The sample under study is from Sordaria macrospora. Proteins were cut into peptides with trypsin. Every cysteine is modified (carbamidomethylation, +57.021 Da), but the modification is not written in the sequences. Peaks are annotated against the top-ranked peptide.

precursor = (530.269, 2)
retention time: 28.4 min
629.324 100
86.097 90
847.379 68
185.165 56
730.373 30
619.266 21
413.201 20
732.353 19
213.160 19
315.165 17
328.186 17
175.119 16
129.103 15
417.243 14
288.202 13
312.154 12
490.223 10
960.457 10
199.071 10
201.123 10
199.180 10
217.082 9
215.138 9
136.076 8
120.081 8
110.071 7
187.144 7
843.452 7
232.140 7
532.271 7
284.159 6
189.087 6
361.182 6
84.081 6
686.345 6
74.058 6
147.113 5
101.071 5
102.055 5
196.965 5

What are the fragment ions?
y1 +R 175.119, y2 +G 232.140, y3 +E 361.182, y4 +E 490.223, y5 +E 619.266, y6 +I 732.353, y7 +D 847.379, y8 +L 960.457, b2 +VL 213.160, b3 +D 328.186, a2 185.165, immonium L/I 86.097, immonium E 102.055

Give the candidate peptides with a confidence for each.
VLDIEEEGR - firm, 99%

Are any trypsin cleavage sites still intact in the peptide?
None.

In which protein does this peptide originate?
DUF2264 domain-containing protein (SMACR_04495, A0A8S9A300), residues 591 to 599.

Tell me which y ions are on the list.
y1, y2, y3, y4, y5, y6, y7 and y8.

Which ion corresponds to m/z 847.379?
m/z 847.379 represents y7, namely the last 7 residues (DIEEEGR), charge 1+.